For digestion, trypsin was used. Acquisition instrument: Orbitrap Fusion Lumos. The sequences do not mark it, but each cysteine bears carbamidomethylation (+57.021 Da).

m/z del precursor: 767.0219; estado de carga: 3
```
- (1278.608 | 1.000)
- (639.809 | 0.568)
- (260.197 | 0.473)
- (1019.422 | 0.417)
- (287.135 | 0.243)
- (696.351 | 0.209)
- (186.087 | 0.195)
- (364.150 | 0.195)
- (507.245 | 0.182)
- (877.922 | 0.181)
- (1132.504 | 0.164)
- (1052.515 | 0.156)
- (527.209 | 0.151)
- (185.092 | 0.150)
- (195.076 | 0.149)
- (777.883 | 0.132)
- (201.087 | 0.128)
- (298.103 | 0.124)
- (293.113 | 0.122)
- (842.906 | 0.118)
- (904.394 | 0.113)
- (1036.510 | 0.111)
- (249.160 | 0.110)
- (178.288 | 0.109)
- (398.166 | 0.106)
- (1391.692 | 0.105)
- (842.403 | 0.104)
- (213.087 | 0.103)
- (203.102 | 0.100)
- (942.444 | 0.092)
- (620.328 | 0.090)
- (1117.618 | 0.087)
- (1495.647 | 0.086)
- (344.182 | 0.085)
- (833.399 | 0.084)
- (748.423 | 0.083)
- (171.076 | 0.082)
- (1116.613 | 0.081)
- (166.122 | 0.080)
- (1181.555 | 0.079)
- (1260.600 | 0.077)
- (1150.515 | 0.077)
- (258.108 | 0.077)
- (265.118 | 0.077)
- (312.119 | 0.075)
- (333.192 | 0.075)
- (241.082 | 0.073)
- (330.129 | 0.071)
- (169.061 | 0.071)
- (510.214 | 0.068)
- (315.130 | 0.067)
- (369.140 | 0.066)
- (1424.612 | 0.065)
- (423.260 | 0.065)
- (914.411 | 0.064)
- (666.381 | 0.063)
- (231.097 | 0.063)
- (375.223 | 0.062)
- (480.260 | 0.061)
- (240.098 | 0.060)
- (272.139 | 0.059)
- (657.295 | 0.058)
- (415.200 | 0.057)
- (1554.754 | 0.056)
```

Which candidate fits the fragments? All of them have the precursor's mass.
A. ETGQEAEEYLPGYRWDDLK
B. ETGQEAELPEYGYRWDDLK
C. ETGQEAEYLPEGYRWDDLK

Best fit: C
Count the b and y ions that match: 9 for A, 9 for B and 14 for C.

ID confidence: 0.99
Peak assignments: 260.20 y2, 375.22 y3, 1052.52 y8, 1181.56 y9, 1278.61 y10, 639.81 y10 2+, 1391.69 y11, 696.35 y11 2+, 1554.75 y12, 777.88 y12 2+, 842.40 y13 2+, 877.92 y14 2+, 942.44 y15 2+, 231.10 b2, 1260.60 y10-H2O, 833.40 y13-H2O 2+, 213.09 b2-H2O, 398.17 b4-H2O, 527.21 b5-H2O, 203.10 a2, 186.09 int(GQ), 201.09 int(EA), 240.10 int(QE-H2O), 258.11 int(QE), 265.12 int(EY-CO), 287.14 int(TGQ), 293.11 int(EY), 312.12 int(EAE-H2O), 315.13 int(GQE), 330.13 int(EAE), 364.15 int(AEY), 842.91 y13 2+ M+1